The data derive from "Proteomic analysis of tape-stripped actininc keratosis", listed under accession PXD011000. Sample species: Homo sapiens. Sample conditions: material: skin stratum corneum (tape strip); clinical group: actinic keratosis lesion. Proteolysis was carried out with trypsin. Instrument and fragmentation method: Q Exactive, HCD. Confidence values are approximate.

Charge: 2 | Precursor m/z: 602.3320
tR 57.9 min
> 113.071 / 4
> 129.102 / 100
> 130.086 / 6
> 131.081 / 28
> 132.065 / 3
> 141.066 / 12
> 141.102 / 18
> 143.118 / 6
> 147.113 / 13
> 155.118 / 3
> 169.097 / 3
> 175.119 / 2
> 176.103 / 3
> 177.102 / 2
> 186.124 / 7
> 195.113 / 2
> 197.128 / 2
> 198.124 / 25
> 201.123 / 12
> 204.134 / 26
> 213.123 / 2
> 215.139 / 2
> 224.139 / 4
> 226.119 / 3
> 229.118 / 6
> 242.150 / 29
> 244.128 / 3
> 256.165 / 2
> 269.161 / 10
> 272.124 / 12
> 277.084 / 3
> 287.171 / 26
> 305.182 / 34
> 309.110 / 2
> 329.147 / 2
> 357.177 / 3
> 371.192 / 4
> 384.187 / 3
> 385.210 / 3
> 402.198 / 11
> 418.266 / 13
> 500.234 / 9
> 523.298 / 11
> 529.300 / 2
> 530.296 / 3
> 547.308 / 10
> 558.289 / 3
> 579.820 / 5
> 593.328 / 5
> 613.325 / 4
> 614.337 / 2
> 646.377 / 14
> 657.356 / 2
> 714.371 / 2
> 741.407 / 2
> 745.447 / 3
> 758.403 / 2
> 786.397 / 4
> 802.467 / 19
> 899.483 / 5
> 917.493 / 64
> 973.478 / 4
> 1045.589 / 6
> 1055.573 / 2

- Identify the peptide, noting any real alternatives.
  [+57.0215]-TKDGVVEITGK, 85%; or something unlisted, 15%

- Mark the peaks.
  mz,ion
129.102,y1-18
130.086,y1-17
131.081,a1
147.113,y1
186.124,y2-18
197.128,IT-18 internal
201.123,VE-28 internal
204.134,y2
215.139,IT internal
229.118,VE internal
244.128,KD internal
256.165,GVV internal
269.161,b2-18
272.124,DGV internal
287.171,b2
305.182,y3
371.192,DGVV internal
384.187,b3-18
385.210,GVVE internal
402.198,b3
418.266,y4
523.298,y10^2
529.300,y5-18
530.296,a5
547.308,y5
558.289,b5
593.328,prec-18^2
646.377,y6
657.356,b6
745.447,y7
758.403,a7
786.397,b7
802.467,y8
899.483,b8
917.493,y9
1045.589,y10

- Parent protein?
  Heat shock protein beta-1 (HSPB1, P04792), residues 113 to 123.